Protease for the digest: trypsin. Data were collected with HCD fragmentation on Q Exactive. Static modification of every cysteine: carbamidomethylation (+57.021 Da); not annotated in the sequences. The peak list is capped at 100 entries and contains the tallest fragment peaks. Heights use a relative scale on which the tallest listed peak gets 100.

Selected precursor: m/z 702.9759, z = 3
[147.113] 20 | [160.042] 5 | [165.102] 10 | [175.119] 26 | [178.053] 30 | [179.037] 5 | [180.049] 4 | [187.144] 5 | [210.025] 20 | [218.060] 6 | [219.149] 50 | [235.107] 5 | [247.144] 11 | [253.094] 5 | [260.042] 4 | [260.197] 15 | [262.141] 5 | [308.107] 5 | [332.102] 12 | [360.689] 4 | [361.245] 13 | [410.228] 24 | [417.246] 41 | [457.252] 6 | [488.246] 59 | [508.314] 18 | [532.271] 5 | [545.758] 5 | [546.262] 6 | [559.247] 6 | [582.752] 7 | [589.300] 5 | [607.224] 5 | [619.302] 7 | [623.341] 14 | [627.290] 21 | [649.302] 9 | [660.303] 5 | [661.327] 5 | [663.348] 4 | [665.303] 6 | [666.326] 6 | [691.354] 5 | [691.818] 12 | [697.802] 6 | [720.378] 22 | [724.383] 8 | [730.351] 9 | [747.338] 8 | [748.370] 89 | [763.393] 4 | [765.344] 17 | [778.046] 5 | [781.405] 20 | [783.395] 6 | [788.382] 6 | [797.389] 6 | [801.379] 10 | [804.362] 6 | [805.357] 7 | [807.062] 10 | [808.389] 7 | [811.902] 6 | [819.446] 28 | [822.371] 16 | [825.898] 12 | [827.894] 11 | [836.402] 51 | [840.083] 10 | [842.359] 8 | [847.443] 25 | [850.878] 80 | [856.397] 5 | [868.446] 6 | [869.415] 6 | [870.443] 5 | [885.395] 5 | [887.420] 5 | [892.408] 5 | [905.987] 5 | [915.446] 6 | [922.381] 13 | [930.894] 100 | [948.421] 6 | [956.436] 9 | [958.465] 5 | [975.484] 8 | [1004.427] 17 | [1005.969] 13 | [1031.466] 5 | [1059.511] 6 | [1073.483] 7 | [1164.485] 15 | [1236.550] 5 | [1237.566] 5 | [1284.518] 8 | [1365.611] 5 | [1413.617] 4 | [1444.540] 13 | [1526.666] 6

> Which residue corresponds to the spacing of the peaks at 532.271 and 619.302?
The residue mass of serine (S) is 87.032, which matches the gap of 87.031.

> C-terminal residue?
Arginine, written R.

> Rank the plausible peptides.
{"VFCGNFEYDARESDLER": "high"}

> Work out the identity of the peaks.
175.119: y1
219.149: a2
247.144: b2
332.102: int. CGN
417.246: y3
488.246: y8(2+)
532.271: y4
545.758: y9(2+)
546.262: y9(2+)+i
619.302: y5
627.290: y10(2+)
691.818: y11(2+)
765.344: y12(2+)
822.371: y13(2+)
842.359: y14-NH3(2+)
850.878: y14(2+)
887.420: y7-NH3
922.381: y15-NH3(2+)
930.894: y15(2+)
958.465: y8-NH3
975.484: y8
1004.427: y16(2+)
1073.483: y9-NH3
1236.550: y10-NH3
1365.611: y11-NH3

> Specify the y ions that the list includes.
y1, y3, y4, y5, y8, y9, y10, y11, y12, y13, y14, y15 and y16.